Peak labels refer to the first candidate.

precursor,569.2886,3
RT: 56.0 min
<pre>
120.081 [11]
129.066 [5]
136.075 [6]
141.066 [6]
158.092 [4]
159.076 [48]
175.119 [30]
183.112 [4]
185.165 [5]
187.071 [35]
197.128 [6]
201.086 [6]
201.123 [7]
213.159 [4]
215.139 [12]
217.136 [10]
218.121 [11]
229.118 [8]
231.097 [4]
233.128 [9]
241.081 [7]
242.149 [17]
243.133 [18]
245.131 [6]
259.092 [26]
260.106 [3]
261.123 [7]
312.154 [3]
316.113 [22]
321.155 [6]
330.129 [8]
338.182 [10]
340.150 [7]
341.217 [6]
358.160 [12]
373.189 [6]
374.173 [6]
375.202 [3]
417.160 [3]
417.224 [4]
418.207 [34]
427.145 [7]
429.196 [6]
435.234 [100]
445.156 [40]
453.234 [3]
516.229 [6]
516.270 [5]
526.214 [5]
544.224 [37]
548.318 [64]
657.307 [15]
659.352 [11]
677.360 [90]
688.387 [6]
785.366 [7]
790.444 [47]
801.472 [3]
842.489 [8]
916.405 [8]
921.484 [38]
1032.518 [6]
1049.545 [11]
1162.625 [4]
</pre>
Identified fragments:
ion	m/z
Y immonium	136.075
y(1)-NH3	158.092
a(2)	159.076
y(1)	175.119
internal VL-CO	185.165
b(2)	187.071
internal AE	201.086
internal EV-CO	201.123
internal VL	213.159
internal LE-CO	215.139
internal ML-CO	217.136
y(3) 2+	218.121
internal EV	229.118
internal EE-CO	231.097
internal PY-CO	233.128
internal EE-H2O	241.081
internal LQ	242.149
internal LE	243.133
internal ML	245.131
internal EE	259.092
internal QM	260.106
internal PY	261.123
b(3)	316.113
y(2)-NH3	321.155
internal AEE	330.129
y(2)	338.182
internal EEV-H2O	340.150
internal VLQ	341.217
internal EEV	358.160
internal LQM	373.189
internal MLE	374.173
a(4)	417.160
y(3)-H2O	417.224
y(3)-NH3	418.207
b(4)-H2O	427.145
internal AEEV	429.196
y(3)	435.234
b(4)	445.156
a(5)	516.229
y(8)-H2O 2+	516.270
b(5)-H2O	526.214
b(5)	544.224
y(4)	548.318
b(6)	657.307
y(5)-H2O	659.352
y(5)	677.360
b(7)	785.366
y(6)	790.444
b(8)	916.405
y(7)	921.484
y(8)-NH3	1032.518
y(8)	1049.545
y(9)	1162.625
Candidates, best first: {"DAEEVLQMLEIPYR": 0.99}
Mods: none
Chemical formula: C75H120N18O25S
Precursor error: +2.8 ppm
Bonds covered: 12 of 13
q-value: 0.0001
Protein: Serine--tRNA ligase (serS, A3DI04)
Location: 304-317
Order not fixed by the main ion series: D1-A2

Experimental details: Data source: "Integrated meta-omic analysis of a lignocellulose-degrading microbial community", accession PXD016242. The sample: organism: SEM1b microbial consortium (Ruminiclostridium thermocellum, Coprothermobacter proteolyticus, Methanothermobacter thermautotrophicus and others); material: cells from culture; medium: spruce cellulose medium; time: 18 h. The peptides come from proteins digested with trypsin. Spectra from Q Exactive, fragmentation method HCD.